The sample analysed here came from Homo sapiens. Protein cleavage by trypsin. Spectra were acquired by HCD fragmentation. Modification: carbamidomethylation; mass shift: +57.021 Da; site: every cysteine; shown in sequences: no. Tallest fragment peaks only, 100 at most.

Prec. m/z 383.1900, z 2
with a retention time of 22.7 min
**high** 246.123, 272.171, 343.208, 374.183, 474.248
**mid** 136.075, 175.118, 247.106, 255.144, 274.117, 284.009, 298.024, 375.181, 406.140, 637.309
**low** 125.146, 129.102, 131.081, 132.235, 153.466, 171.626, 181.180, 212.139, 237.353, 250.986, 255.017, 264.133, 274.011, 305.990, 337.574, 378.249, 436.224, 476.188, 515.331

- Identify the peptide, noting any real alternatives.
  QYMAPR
Chance of being right: 0.99
Runners-up: -

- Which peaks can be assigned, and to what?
  imm Y 136.075, y1 175.118, y2-NH3 255.144, a2 264.133, y2 272.171, b2-H2O 274.117, y3 343.208, precursor-H2O²⁺ 374.183, b3-NH3 406.140, y4 474.248, y5 637.309

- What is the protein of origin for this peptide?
  Importin-7 (IPO7, O95373), residues 315 to 320.

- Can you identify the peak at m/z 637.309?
  The peak at m/z 637.309 is y5: the last 5 residues (YMAPR), charge 1+.

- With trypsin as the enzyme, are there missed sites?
  Count: 0.

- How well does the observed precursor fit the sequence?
  The error is +2.0 ppm, given a calculated m/z of 383.1892.